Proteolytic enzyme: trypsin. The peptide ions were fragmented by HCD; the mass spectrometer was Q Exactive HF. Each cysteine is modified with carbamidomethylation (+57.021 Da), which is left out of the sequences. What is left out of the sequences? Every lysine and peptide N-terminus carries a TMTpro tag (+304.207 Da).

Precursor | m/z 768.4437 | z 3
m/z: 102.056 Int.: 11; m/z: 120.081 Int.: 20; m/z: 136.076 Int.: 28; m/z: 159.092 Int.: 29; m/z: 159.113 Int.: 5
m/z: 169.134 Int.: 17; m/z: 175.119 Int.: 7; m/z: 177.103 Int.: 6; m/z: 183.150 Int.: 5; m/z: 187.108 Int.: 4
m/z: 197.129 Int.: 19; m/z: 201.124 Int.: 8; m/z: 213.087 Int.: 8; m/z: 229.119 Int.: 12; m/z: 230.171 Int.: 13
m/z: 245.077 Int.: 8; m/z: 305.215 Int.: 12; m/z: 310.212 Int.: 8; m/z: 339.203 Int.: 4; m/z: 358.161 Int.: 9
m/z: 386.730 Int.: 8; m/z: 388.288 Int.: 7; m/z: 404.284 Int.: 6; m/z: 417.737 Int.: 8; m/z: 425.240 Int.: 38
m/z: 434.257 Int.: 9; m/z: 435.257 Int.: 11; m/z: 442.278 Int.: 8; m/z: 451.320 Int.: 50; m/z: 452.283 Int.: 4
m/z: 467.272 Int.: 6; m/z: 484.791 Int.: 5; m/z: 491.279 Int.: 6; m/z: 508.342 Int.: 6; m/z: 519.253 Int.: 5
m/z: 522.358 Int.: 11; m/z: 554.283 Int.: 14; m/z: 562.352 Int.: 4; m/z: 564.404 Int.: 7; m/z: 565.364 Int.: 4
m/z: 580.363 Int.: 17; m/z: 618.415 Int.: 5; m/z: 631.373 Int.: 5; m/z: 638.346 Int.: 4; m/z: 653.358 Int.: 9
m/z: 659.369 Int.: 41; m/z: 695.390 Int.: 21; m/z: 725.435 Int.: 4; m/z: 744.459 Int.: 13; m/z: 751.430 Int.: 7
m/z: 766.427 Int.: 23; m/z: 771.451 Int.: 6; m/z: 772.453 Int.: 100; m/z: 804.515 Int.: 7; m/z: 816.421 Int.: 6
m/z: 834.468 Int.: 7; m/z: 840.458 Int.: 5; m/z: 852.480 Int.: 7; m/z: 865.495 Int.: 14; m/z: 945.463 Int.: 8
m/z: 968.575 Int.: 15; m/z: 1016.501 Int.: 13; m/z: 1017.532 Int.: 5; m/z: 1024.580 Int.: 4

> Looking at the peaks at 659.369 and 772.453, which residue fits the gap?
gap=113.084; residue=leucine or isoleucine (L/I); residue mass=113.084

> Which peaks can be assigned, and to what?
- 451.320: y1 +K
- 580.363: y2 +E
- 695.390: y3 +D
- 766.427: y4 +A
- 865.495: y5 +V
- 434.257: b1 +E
- 491.279: b2 +G
- 659.369: b4 +PA
- 772.453: b5 +L
- 968.575: b7 +PV
- 562.352: y2-H2O
- 631.373: a4
- 744.459: a5
- 310.212: internal LPV
- 339.203: internal GPAL
- 358.161: internal LDE
- 425.240: internal PVLD
- 554.283: internal PVLDE
- 102.056: imm(E)
- 305.215: cleaved tag

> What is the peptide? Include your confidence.
- EGPALPVLDEIVADEK (prob. 90%)

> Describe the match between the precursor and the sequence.
m/z calculated: 768.4379. Resulting error: +7.6 ppm.

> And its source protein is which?
Caffeoyl-CoA O-methyltransferase 1 (CCOAOMT1, O49499), residues 149 to 164.